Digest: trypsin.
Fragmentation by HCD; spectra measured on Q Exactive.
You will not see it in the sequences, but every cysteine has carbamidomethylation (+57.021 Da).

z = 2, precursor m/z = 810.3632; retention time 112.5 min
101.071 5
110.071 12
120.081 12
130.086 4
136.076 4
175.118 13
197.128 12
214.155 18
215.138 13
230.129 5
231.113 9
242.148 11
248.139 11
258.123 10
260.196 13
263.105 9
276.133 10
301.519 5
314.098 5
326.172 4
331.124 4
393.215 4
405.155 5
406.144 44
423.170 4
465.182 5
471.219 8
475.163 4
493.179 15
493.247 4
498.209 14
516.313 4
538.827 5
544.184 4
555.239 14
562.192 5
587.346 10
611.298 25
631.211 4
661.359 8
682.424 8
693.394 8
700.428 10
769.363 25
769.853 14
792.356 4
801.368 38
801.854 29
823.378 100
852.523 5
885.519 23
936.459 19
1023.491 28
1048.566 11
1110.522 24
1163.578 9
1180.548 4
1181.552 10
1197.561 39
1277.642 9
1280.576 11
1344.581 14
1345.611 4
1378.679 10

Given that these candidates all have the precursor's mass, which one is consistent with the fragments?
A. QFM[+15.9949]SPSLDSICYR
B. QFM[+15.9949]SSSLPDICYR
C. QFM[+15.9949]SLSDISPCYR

Answer: B, QFM[+15.9949]SSSLPDICYR.

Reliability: 99%
Fragment annotation: 823.378 (y6) | 406.144 (b3-17) | 1197.561 (y10) | 801.368 (p-18^2) | 801.854 (p-17^2) | 1023.491 (y8) | 611.298 (y4) | 1110.522 (y9) | 936.459 (y7) | 493.179 (b4-17) | 1344.581 (y11) | 498.209 (y3) | 175.118 (y1) | 120.081 (imm(F)) | 248.139 (a2) | 276.133 (b2) | 258.123 (b2-18) | 405.155 (b3-18) | 101.071 (a1) | 136.076 (imm(Y)) | 326.172 (int(LPD)) | 1180.548 (y10-17) | 423.170 (b3)